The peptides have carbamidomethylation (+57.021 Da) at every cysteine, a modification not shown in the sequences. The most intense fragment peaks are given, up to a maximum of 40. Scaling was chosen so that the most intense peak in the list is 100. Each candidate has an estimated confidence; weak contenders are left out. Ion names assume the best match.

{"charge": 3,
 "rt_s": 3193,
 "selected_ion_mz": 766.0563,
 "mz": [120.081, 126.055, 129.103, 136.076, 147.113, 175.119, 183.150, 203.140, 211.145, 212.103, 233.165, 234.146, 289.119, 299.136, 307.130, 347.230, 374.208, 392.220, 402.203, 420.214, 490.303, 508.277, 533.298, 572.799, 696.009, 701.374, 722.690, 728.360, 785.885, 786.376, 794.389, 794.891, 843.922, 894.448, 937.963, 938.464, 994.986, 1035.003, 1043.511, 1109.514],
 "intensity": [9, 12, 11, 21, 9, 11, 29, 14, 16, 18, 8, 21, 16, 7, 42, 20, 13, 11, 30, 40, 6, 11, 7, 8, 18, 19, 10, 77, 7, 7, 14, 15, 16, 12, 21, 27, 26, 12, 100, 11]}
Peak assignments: 175.119 is y1 +R; 701.374 is y6; 508.277 is y9²⁺ +ASR; 572.799 is y10²⁺ +E; 794.389 is y13²⁺ +QWE; 843.922 is y14²⁺ +V; 894.448 is y15²⁺ +T; 937.963 is y16²⁺ +S; 994.986 is y17²⁺ +N; 1043.511 is y18²⁺ +P; 696.009 is y18³⁺; 728.360 is y19³⁺ +P; 211.145 is b2 +IP; 1035.003 is y18-NH3²⁺; 183.150 is a2; 299.136 is PNS internal; 794.891 is y13²⁺ iso1; 938.464 is y16²⁺ iso1
Call: IPPNSTVQWEEASRPWVSGR
Assignment confidence: confident, 99%
PTMs: none; Monoisotopic mass: 2295.1396 Da; Mass error: +3.2 ppm; Backbone bonds with an ion: 11 of 19; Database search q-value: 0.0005; Taxon: Equus caballus; Termini: one end was not made by the enzyme; Order not shown by the fragments: Q8-E10, A12-R14, P15-G19

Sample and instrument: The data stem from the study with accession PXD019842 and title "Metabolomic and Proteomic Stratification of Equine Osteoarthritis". The material is from Equus caballus. Conditions of this sample: material: synovial fluid; extract: ProteoMiner depleted. Peptides were produced with trypsin as the protease. Which instrument? Q Exactive.